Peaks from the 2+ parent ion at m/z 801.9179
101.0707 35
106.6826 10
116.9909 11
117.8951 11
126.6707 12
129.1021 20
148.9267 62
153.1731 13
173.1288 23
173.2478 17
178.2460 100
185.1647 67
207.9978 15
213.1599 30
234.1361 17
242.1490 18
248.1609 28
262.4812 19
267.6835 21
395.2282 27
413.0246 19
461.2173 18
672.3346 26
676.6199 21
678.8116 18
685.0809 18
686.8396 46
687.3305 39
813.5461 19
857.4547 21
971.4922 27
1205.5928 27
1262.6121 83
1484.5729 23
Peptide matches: {"VLQGSFNK[Carbamidomethyl]NYFTK": 0.90}
Calculated monoisotopic mass: 1601.8202 Da
Mass error: +0.7 ppm
Matched intensity: 52%
Cleavages seen: 8 of 12
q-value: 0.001
Observed mass: 1601.821 Da
Explained peaks: 248.1609 = y2, 395.2282 = y3, 672.3346 = y5, 857.4547 = y6, 971.4922 = y7, 1205.5928 = y9, 1262.6121 = y10, 213.1599 = b2, 129.1021 = y1-18, 686.8396 = y11-18^2+, 687.3305 = y11-17^2+, 185.1647 = a2, 242.1490 = int. LQ, 101.0707 = Q immonium

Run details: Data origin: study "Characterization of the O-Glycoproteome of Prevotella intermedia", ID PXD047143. Source organism: Prevotella intermedia ATCC 25611 = DSM 20706. The digest was prepared with trypsin. Instrument of acquisition: Orbitrap Fusion Lumos.